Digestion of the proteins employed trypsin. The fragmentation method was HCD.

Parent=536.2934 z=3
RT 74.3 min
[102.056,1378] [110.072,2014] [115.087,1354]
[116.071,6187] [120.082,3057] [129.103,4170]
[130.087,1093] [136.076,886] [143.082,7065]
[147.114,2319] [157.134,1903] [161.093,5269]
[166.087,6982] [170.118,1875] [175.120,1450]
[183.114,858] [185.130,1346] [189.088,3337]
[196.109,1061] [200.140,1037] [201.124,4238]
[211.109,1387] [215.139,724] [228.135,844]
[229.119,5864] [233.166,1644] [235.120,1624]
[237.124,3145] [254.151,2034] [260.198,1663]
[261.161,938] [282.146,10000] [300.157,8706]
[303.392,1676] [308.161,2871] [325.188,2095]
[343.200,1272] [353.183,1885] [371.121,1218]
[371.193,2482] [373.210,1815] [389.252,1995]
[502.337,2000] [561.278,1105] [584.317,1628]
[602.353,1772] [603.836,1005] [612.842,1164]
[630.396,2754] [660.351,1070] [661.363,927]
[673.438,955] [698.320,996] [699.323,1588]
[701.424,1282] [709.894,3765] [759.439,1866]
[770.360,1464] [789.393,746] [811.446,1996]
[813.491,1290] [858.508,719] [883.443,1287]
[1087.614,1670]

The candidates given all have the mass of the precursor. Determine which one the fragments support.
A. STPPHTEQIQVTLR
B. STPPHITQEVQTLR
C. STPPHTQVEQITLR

STPPHTQVEQITLR, labeled C.

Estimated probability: 99%
Matched peaks:
imm(E)	102.056
imm(H)	110.072
a2	161.093
y1	175.120
b2	189.088
QIT-H2O internal	325.188
QIT internal	343.200
EQI-H2O internal	353.183
EQI internal	371.193
y3	389.252
y4	502.337
PPHTQ internal	561.278
y10-H2O^2	603.836
y10^2	612.842
y5	630.396
PPHTQV internal	660.351
y11^2	661.363
y12^2	709.894
y6	759.439
y7	858.508
y9	1087.614